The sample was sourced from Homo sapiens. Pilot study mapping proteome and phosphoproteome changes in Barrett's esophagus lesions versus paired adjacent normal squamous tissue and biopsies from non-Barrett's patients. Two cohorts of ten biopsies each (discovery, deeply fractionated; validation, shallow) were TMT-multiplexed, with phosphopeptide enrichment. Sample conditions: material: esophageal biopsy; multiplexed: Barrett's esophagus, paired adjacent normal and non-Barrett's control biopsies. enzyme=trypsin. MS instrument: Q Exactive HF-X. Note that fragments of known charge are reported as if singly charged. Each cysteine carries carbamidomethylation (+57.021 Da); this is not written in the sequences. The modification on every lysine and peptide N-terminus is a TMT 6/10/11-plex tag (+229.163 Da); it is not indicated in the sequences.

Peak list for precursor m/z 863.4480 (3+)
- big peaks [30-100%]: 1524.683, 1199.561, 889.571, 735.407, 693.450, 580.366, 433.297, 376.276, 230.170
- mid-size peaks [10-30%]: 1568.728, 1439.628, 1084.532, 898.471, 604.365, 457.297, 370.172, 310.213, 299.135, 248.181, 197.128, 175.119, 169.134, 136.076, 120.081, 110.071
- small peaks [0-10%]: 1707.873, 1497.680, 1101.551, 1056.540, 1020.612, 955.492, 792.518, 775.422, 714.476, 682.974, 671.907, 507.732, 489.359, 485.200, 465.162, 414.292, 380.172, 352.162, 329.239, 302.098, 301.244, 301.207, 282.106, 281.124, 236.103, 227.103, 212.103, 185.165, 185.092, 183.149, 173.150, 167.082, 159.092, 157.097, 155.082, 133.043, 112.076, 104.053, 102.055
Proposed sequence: VQFMYGEDPSNAMPVIFGK (almost certain, 99%)
Modified residues: only the fixed ones
Monoisotopic mass: 2587.3220 Da
Matched intensity: 72%
Bonds covered: 16 of 18
Protein: Dedicator of cytokinesis protein 7 (DOCK7, Q96N67)
Location: 587-605
Taxon: Homo sapiens
Interpreted peaks:
1199.561 → b8
889.571 → y6
230.170 → tag ion
580.366 → y3
433.297 → y2
376.276 → y1
693.450 → y4
735.407 → b4
197.128 → internal-PV
169.134 → internal-PV-CO
370.172 → internal-PSNA
898.471 → b5
1084.532 → b7
1568.728 → b12
120.081 → Imm-F
136.076 → Imm-Y
604.365 → b3
299.135 → internal-PSN
457.297 → b2
310.213 → internal-PVI
955.492 → b6
281.124 → internal-PSN-H2O
329.239 → b1
157.097 → internal-PS-CO
185.092 → internal-PS
1020.612 → y7
302.098 → internal-GED
167.082 → internal-PS-H2O
792.518 → y5
301.244 → a1
1056.540 → a7
104.053 → Imm-M
465.162 → internal-YGED
1497.680 → b11
102.055 → Imm-E